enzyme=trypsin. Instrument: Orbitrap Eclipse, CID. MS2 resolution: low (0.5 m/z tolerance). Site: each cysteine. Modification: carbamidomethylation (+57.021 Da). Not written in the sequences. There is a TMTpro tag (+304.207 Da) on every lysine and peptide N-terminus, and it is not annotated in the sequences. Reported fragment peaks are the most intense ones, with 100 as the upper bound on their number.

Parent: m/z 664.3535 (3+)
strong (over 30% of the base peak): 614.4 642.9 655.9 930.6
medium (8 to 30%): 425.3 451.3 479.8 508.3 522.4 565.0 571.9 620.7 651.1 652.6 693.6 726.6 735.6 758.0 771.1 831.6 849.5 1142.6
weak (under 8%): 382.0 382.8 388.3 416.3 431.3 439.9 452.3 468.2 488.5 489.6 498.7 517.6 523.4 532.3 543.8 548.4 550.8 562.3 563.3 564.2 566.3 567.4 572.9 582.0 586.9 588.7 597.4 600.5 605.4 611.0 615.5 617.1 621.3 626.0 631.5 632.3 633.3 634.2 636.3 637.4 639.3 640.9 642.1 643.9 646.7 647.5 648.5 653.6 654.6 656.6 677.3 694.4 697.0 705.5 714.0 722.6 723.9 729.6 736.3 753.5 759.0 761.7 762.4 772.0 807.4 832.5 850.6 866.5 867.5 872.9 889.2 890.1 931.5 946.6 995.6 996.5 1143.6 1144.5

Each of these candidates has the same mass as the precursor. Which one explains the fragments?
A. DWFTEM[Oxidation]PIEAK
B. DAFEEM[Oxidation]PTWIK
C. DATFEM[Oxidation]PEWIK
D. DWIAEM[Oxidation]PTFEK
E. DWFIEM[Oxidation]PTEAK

Chosen: E (DWFIEM[Oxidation]PTEAK).

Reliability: firm
Peaks accounted for:
ion	m/z
y5 2+	425.3
y1	451.3
y1 iso1	452.3
y2	522.4
y2 iso1	523.4
b6 2+	571.9
b7 2+	620.7
y9 2+	693.6
b9-H2O 2+	726.6
b9 2+	735.6
b3	753.5
b10 2+	771.1
y5	849.5
y5 iso1	850.6
b4	866.5
b4 iso1	867.5
b5	995.6
b6	1142.6
b6 iso1	1143.6